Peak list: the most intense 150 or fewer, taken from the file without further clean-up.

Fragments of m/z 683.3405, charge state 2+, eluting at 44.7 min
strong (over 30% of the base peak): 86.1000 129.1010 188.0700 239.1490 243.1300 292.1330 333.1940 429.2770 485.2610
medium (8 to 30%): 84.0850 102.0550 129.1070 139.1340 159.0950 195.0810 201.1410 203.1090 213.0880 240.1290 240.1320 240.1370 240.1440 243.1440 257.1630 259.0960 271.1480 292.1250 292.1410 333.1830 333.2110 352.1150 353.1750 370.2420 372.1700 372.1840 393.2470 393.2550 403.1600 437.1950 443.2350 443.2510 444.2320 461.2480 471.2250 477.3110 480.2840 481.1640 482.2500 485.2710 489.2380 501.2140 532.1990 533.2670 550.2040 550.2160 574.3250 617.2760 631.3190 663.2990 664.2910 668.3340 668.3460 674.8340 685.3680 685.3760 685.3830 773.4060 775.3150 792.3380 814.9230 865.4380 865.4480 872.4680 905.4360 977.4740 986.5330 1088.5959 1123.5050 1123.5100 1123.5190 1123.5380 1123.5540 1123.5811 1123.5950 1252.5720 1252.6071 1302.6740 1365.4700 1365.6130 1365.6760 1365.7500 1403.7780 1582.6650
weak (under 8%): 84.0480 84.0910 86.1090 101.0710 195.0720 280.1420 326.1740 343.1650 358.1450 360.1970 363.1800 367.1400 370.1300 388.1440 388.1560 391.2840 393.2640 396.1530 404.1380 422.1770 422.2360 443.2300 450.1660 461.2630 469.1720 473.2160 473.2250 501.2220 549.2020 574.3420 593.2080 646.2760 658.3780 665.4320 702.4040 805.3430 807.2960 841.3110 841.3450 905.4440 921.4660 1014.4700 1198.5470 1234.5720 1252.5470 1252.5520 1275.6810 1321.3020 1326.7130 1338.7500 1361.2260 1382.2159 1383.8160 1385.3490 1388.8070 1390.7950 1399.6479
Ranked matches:
- LEEEYQIQKW 0.99
Modified residues: none | Calculated monoisotopic mass: 1364.6612 Da | Precursor error: +3.8 ppm | Bond coverage: 8 of 9 | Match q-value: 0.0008 | From protein: ATP synthase mitochondrial F1 complex assembly factor 2 (ATPAF2, Q8N5M1) | Observed mass: 1364.666 Da
Interpreted peaks: 333.19 = y_2; 461.25 = y_3; 574.33 = y_4; 865.45 = y_6; 1123.54 = y_8; 1252.57 = y_9; 243.13 = b_2; 372.17 = b_3; 501.21 = b_4; 664.29 = b_5; 792.34 = b_6; 905.44 = b_7; 443.24 = y_3-H2O; 444.23 = y_3-NH3; 685.37 = y_5-NH3; 977.47 = y_7-NH3; 489.24 = y_7-NH3²⁺; 1234.57 = y_9-H2O; 646.28 = b_5-H2O; 775.32 = b_6-NH3; 674.83 = prec-NH3²⁺; 101.07 = Q immonium; 102.06 = E immonium

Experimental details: Sample source (organism): Homo sapiens. Conditions of this sample: strain: LCL 721.220; material: B-lymphoblast cell line; genotype: HLA-B*44:02 with tapasin; extract: MHC class I immunoaffinity purified peptides, acid eluted; fraction: 8. Which protease was used? None; the peptides were measured undigested. The spectra were recorded on TripleTOF 5600.